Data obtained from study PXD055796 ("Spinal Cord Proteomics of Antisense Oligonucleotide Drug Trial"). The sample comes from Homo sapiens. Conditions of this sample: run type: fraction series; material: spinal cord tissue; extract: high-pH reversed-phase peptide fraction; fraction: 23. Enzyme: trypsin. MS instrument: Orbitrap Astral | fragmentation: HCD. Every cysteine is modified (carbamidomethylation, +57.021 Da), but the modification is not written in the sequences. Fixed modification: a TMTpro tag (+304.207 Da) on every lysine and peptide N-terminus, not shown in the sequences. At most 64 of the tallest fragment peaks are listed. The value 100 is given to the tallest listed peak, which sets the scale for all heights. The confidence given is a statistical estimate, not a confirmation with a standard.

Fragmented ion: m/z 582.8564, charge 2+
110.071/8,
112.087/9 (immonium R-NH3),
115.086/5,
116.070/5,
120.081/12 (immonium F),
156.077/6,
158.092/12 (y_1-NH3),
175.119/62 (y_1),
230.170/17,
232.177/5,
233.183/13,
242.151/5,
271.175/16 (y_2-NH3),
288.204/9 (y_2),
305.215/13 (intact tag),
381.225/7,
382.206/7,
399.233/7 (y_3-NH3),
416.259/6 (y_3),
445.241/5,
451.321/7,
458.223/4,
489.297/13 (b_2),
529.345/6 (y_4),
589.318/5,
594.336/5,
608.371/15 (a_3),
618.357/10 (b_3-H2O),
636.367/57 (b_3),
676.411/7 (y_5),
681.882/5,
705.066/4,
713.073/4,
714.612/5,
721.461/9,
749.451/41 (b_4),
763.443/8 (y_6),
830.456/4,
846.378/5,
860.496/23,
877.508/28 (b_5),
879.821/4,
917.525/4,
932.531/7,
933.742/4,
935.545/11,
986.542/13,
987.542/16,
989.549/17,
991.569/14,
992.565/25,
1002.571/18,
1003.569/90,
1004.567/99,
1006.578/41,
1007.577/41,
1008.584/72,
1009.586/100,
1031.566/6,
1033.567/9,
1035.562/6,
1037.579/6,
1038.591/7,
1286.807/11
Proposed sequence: PSFLQLR 50%; alternatively PSFIQIR 50%
I/L variants: identical fragment masses.
Measured neutral mass: 1163.698 Da